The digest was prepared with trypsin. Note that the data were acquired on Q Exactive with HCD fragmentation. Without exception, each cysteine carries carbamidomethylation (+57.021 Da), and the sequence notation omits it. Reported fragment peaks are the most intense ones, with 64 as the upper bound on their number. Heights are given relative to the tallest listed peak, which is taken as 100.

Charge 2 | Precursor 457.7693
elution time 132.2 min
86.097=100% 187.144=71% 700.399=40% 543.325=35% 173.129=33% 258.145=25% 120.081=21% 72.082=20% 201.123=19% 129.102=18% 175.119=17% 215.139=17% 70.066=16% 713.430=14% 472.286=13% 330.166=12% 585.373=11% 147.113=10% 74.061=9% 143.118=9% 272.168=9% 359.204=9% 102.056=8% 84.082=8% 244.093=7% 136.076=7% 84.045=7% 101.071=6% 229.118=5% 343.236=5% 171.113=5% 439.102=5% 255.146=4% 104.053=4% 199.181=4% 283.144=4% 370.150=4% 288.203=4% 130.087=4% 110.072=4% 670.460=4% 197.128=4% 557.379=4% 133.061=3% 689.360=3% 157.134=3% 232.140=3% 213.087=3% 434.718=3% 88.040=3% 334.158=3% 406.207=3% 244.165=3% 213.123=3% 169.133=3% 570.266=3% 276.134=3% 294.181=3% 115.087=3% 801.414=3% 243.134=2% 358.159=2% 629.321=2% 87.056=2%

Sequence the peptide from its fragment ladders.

Precursor m/z 457.7693, charge 2+, neutral mass 913.524 Da.

y series, C-terminal residue first, counted from water plus a proton (19.018):
y1 175.119: +156.101 = R
y2 272.168: +97.049 = P
y3 359.204: +87.036 = S
y4 472.286: +113.082 = L/I
y5 585.373: +113.087 = L/I
y6 700.399: +115.026 = D
Step from the final y ion to the whole peptide (MH+): 214.13 = a gap that fits L/I + T (order open)

In the b series, reading runs from the N-terminus and begins at a proton (1.007):
b2 215.139: +214.132 = a gap that fits L/I + T (order open)
b3 330.166: +115.027 = D

Together the steps give {214.132}DLLSPR, with each open stretch written as its mass. L stands for leucine or isoleucine, which have the same mass.

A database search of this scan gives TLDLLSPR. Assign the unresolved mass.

The gap of 214.132 is TL, calculated 214.132.
Calculated mass 913.523 Da; observed 913.524 Da.

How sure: 0.99
Interpreted peaks:
175.119  y1 +R
272.168  y2 +P
359.204  y3 +S
472.286  y4 +L
585.373  y5 +L
700.399  y6 +D
215.139  b2 +TL
330.166  b3 +D
255.146  y2-NH3
197.128  b2-H2O
74.061  a1
187.144  a2
173.129  internal LS-CO
201.123  internal LS
229.118  internal LD
70.066  P immonium
86.097  L/I immonium
88.040  D immonium